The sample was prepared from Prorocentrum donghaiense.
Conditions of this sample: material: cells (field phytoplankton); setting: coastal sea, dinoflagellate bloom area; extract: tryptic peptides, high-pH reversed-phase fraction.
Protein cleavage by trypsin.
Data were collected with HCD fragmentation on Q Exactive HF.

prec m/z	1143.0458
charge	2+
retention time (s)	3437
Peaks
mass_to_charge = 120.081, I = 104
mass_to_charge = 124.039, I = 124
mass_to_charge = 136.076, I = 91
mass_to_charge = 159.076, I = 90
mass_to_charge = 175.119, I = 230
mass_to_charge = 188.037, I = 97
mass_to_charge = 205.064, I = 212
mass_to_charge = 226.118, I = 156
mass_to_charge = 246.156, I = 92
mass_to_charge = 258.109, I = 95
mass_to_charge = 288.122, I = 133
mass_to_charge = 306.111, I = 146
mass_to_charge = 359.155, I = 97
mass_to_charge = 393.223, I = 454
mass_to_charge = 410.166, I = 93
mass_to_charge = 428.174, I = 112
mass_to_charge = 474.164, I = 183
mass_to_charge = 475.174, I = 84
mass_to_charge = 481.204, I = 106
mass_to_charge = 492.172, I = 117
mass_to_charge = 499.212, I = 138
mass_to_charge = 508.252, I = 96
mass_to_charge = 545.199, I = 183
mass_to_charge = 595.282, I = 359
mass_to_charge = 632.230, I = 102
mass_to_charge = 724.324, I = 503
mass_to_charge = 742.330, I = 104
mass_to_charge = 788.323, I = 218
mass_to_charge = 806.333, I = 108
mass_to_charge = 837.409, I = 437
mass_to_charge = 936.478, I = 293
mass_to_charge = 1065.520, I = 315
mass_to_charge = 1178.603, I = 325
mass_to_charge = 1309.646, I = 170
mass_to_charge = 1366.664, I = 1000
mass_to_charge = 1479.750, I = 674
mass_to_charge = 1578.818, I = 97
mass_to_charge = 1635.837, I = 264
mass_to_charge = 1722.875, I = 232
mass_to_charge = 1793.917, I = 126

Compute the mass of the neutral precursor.
Multiplying (m/z − 1.00728) by 2 gives a neutral mass of 2284.077 Da.

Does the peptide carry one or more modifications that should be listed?
Yes, it is modified: oxidation on M2.

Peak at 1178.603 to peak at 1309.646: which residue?
A residue mass of 131.040, that of methionine (M), matches the observed gap of 131.043.

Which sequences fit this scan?
GM[+15.9949]TGEASGVIGMLEVIESDFAR
Match probability: 99%

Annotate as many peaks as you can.
mz,ion
120.081,imm F
159.076,internal TG
175.119,y1+
205.064,b2+
246.156,y2+
258.109,internal GEA
306.111,b3+
359.155,internal TGEA
393.223,y3+
428.174,b5-CH4SO+
474.164,b5-H2O+
492.172,b5+
499.212,b6-CH4SO+
508.252,y4+
545.199,b6-H2O+
595.282,y5+
632.230,b7-H2O+
724.324,y6+
742.330,b9-CH4SO+
788.323,b9-H2O+
806.333,b9+
837.409,y7+
936.478,y8+
1065.520,y9+
1178.603,y10+
1309.646,y11+
1366.664,y12+
1479.750,y13+
1578.818,y14+
1635.837,y15+
1722.875,y16+
1793.917,y17+

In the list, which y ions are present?
y1, y2, y3, y4, y5, y6, y7, y8, y9, y10, y11, y12, y13, y14, y15, y16 and y17.